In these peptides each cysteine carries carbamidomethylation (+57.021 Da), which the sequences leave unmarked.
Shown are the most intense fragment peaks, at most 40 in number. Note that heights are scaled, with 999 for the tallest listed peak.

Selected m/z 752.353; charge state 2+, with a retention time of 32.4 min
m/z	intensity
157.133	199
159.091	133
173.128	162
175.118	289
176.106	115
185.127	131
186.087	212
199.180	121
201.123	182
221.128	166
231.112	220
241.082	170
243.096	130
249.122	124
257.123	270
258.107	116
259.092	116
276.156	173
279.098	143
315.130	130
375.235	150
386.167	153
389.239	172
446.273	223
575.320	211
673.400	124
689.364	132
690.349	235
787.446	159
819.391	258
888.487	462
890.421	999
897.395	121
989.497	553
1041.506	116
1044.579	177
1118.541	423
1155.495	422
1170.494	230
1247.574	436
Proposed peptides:
- AGQEEVAEDWLEK	0.99
Modified residues: none; Calculated mass: 1502.6889 Da; Explained intensity: 53%; Cleavages seen: 9 of 12; Measured neutral mass: 1502.691 Da; Stretches of unproven order: A1-Q3, E12-K13
Explained peaks:
159.091 imm W
186.087 int(GQ)
241.082 int(EE-H2O)
257.123 b3
258.107 int(QE)
259.092 int(EE)
276.156 y2
315.130 int(GQE)
386.167 b4
389.239 y3
575.320 y4
690.349 y5
819.391 y6
890.421 y7
989.497 y8
1118.541 y9
1247.574 y10
Probable second peptide in the scan: AICIVHNETATGVTNNLATVR [z=3] - y1 175.118, b2 185.127, y3 375.235, y4 446.273, y6 673.400, y7 787.446, y8 888.487, y10 1044.579

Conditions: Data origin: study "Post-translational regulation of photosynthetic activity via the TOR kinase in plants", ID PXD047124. The analysed material came from Nicotiana benthamiana. Conditions of this sample: material: leaf; treatment: biotin labelling; time: 30 min; extract: streptavidin enrichment of biotinylated proteins. The digest was prepared with trypsin. MS instrument: Q Exactive | fragmentation: HCD.